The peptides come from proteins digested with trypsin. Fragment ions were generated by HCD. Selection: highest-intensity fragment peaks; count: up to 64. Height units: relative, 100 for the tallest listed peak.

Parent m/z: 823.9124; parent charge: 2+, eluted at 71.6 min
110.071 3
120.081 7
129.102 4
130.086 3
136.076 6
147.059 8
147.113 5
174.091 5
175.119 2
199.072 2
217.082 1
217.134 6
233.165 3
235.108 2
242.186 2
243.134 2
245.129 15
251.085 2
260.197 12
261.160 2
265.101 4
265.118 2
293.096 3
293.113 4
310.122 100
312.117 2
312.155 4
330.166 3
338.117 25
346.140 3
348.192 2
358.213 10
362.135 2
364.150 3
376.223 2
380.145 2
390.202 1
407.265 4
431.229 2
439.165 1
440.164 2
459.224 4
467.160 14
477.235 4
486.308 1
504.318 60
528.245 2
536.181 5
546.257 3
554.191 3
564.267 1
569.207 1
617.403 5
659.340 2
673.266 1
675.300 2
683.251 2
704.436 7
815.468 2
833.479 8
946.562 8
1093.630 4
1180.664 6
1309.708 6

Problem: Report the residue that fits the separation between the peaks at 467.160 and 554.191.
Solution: The step is 87.031; serine (S) has residue mass 87.032 and matches it.

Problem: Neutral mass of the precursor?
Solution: In daltons, 1645.810, from (m/z − 1.00728) × 2.

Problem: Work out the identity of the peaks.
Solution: 147.113: y1 +K, 260.197: y2 +L, 407.265: y3 +F, 504.318: y4 +P, 617.403: y5 +L, 704.436: y6 +S, 833.479: y7 +E, 946.562: y8 +I, 1093.630: y9 +F, 1180.664: y10 +S, 1309.708: y11 +E, 338.117: b2 +[Carbamyl]-MY, 467.160: b3 +E, 554.191: b4 +S, 129.102: y1-H2O, 130.086: y1-NH3, 242.186: y2-H2O, 486.308: y4-H2O, 815.468: y7-H2O, 536.181: b4-H2O, 683.251: b5-H2O, 147.059: a1, 310.122: a2, 439.165: a3, 199.072: ES-H2O internal, 217.082: ES internal, 217.134: PF-CO internal, 233.165: FI-CO internal, 235.108: SF internal, 243.134: IE internal, 245.129: PF internal, 261.160: FI internal, 265.118: YE-CO internal, 293.113: YE internal, 312.155: IES-H2O internal, 330.166: IES internal, 346.140: ESF-H2O internal, 348.192: SFI internal, 358.213: LPF internal, 362.135: YES-H2O internal, 364.150: ESF internal, 380.145: YES internal, 390.202: FIE internal, 477.235: ESFI internal, 120.081: immonium F, 136.076: immonium Y

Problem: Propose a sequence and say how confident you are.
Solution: [Carbamyl]-MYESFIESLPFLK (near certain)

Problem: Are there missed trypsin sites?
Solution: None were missed.

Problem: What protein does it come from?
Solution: cAMP-dependent protein kinase type II-beta regulatory subunit (PRKAR2B, P31323), residues 266 to 278.

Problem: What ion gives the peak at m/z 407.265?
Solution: The ion y3 accounts for m/z 407.265: the last 3 residues (FLK), charge 1+.

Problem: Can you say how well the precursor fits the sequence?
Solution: Computed m/z 823.9104, giving +2.5 ppm error.